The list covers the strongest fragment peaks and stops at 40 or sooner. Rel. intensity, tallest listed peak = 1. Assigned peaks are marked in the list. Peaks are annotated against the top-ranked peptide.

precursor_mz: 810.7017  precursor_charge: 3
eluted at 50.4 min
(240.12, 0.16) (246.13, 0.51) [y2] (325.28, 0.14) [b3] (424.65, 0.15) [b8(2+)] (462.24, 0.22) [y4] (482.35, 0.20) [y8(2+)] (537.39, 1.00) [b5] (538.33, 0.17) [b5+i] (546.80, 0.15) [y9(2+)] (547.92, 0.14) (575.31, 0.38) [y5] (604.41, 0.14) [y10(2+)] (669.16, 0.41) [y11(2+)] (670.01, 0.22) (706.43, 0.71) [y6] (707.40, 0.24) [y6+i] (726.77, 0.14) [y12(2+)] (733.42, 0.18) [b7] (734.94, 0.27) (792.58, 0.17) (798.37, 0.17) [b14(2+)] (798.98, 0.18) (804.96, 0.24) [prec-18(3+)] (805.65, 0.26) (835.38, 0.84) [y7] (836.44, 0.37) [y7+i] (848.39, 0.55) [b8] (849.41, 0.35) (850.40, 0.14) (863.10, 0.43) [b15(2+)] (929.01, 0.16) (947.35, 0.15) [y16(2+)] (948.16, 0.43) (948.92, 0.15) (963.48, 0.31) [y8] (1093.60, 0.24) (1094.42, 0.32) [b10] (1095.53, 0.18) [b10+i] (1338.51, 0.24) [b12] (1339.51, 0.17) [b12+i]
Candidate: PARPDPVDMDEDEKEMLSEAR
Reliability: 0.99
Modifications: none | Formula: C99H160N28O39S2 | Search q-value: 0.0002 | Precursor neutral mass: 2429.083 Da | Residues the ladder does not order: P1-R3, P4-D5, P6-V7, S18-E19, A20-R21

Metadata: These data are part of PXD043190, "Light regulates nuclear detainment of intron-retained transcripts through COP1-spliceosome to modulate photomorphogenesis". Sample organism: Arabidopsis thaliana. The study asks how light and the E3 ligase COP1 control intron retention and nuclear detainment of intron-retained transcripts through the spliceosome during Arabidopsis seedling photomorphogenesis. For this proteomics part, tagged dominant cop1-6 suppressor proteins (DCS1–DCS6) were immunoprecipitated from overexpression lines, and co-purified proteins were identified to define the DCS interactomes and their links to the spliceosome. The sample: genotype: DCS6 overexpression (YFP tag); treatment: immunoprecipitation bait DCS6 (YFP tag). The sample was digested using trypsin. The instrument in this experiment was Orbitrap Fusion; ions were fragmented by HCD. Fragment masses are of low resolution, good to about 0.5 m/z.